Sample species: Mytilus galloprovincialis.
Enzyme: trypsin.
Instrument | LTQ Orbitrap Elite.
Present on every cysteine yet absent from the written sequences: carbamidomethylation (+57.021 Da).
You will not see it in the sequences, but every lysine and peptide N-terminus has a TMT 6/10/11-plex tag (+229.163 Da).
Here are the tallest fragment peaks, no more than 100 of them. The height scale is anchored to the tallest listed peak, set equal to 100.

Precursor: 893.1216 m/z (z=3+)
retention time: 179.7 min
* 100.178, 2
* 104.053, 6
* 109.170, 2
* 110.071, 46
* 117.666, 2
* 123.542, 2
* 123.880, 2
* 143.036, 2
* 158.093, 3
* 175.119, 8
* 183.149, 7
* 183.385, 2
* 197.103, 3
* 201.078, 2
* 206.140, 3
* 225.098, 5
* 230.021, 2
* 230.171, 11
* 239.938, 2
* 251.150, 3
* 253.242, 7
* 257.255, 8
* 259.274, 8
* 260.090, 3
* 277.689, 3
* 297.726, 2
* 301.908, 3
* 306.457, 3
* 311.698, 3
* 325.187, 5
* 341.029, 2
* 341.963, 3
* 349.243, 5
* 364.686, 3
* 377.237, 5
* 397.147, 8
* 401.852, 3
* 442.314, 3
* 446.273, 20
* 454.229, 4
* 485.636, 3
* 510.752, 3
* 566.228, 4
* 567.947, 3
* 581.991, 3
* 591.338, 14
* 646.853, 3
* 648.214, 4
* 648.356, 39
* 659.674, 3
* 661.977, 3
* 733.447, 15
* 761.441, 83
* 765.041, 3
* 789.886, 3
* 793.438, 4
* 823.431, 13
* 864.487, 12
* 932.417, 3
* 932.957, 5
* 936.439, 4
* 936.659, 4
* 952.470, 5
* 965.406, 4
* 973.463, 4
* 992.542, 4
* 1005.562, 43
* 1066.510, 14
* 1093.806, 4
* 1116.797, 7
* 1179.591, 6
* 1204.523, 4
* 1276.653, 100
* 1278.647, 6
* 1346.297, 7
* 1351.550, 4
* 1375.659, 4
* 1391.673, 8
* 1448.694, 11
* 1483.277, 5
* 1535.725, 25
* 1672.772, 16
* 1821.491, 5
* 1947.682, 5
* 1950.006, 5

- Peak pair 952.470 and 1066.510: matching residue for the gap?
  The spacing of 114.040 matches asparagine (N), whose residue mass is 114.043.

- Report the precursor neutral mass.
  2676.343 Da, obtained as 3 × (m/z − 1.00728).

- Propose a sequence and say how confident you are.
  FVDGLMIHSGDPINEYVDTAVR
Probability: 0.99

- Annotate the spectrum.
  175.119 is y1+ | 446.273 is y4+ | 823.431 is y7+ | 952.470 is y8+ | 1066.510 is y9+ | 1179.591 is y10+ | 1276.653 is y11+ | 1391.673 is y12+ | 1448.694 is y13+ | 1535.725 is y14+ | 1672.772 is y15+ | 377.237 is b1+ | 591.338 is b3+ | 648.356 is b4+ | 761.441 is b5+ | 1005.562 is b7+ | 158.093 is y1-NH3+ | 349.243 is a1+ | 733.447 is a5+ | 197.103 is internal HS-CO | 225.098 is internal HS | 251.150 is internal IH | 325.187 is internal PIN | 397.147 is internal HSGD | 454.229 is internal PINE | 104.053 is immonium M | 110.071 is immonium H | 230.171 is tag ion